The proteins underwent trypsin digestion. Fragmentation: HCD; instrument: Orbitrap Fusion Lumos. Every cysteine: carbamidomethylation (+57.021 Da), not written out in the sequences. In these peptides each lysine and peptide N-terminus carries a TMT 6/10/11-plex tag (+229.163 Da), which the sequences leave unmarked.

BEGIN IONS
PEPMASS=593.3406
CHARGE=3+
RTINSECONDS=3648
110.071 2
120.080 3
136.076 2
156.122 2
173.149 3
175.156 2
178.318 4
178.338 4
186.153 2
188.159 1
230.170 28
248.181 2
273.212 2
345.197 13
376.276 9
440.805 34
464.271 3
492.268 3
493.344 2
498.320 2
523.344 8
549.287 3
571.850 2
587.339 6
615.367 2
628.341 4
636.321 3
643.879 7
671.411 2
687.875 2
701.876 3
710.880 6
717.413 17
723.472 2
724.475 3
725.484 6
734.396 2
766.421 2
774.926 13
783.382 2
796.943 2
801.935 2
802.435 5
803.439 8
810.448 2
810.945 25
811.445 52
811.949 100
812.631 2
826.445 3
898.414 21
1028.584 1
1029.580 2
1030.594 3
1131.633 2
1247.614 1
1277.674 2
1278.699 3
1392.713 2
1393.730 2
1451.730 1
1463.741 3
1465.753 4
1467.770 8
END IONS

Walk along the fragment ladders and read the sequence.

The precursor ion (m/z 593.3406, charge 3+) has a neutral mass of 1777.000 Da.

From the N-terminus, the b series, with one proton (1.007) as its origin:
b1 345.197: +344.190 = D with the terminal +229.16
b2 492.268: +147.071 = F
b3 549.287: +57.019 = G
b4 636.321: +87.034 = S
b5 783.382: +147.061 = F
b6 898.414: +115.032 = D
MH+ minus water minus the last b ion: 861.58 = an unresolved gap

The steps fix DFGSFD{861.58}, where a mass stands for residues that they leave open.

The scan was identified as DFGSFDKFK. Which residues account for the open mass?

K[TMT6plex]FK[TMT6plex] accounts for the 861.58 gap (calc. 861.584).
The peptide's calculated mass is 1777.002 Da.

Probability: 0.99
Interpreted peaks: 120.080 Imm-F | 230.170 cleaved tag | 345.197 b1 | 376.276 y1 | 440.805 y3^2 | 464.271 a2 | 492.268 b2 | 498.320 y4^2 | 523.344 y2 | 549.287 b3 | 571.850 y5^2 | 587.339 precursor-H2O^3 | 615.367 y6^2 | 628.341 b7^2 | 636.321 b4 | 643.879 y7^2 | 701.876 b8^2 | 717.413 y8^2 | 783.382 b5 | 898.414 b6